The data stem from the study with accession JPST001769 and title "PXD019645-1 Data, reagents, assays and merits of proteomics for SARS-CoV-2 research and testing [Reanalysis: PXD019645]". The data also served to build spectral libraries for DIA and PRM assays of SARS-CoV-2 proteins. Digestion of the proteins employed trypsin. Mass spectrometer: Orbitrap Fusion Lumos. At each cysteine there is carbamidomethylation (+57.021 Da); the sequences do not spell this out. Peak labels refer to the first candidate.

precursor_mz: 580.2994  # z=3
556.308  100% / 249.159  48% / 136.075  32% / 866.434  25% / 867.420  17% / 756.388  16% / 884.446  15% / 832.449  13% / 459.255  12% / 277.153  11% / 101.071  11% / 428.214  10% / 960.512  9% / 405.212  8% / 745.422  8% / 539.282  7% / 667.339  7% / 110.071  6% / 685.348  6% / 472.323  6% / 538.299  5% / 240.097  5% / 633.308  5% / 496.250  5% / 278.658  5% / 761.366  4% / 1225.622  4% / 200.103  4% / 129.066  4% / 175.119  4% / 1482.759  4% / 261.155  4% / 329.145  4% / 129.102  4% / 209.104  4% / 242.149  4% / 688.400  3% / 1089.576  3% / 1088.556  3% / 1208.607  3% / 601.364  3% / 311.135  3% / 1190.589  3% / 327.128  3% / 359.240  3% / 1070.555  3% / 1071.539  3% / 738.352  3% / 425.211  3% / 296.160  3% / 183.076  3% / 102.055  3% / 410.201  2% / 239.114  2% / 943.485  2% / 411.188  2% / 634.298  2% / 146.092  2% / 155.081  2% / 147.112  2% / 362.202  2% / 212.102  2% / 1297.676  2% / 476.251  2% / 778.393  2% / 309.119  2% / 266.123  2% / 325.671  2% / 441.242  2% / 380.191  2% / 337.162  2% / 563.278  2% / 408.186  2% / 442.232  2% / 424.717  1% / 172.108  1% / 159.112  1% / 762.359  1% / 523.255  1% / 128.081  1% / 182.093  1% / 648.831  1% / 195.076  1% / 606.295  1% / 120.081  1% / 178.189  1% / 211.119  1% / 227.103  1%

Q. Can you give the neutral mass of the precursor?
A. 1737.876 Da = 3 × (m/z − 1.00728).

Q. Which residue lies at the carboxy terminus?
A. R (arginine).

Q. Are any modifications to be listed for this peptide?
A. No, none to report.

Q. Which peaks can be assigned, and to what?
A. [(175.119, "y1 +R"), (359.240, "y3 +AL"), (472.323, "y4 +L"), (601.364, "y5 +E"), (688.400, "y6 +S"), (745.422, "y7 +G"), (832.449, "y8 +S"), (960.512, "y9 +Q"), (1088.556, "y10 +Q"), (1225.622, "y11 +H"), (648.831, "y12++ +A"), (1482.759, "y14 +SV"), (943.485, "y9-NH3"), (1070.555, "y10-H2O"), (1071.539, "y10-NH3"), (1208.607, "y11-NH3"), (239.114, "b2-H2O"), (240.097, "b2-NH3"), (327.128, "b3-NH3"), (425.211, "b4-H2O"), (496.250, "b5-H2O"), (633.308, "b6-H2O"), (761.366, "b7-H2O"), (762.359, "b7-NH3"), (101.071, "a1"), (337.162, "int(AHQ)"), (102.055, "imm E"), (110.071, "imm H")]

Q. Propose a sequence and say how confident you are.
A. QQSVAHQQSGSELALR
Estimated probability: 99%
Other contenders: -

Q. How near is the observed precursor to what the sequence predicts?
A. Against the calculated m/z of 580.2992, the error is +0.3 ppm.

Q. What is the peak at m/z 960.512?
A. m/z 960.512 is y9: the last 9 residues (QSGSELALR), charge 1+.

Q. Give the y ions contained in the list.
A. y1, y3, y4, y5, y6, y7, y8, y9, y10, y11, y12 and y14.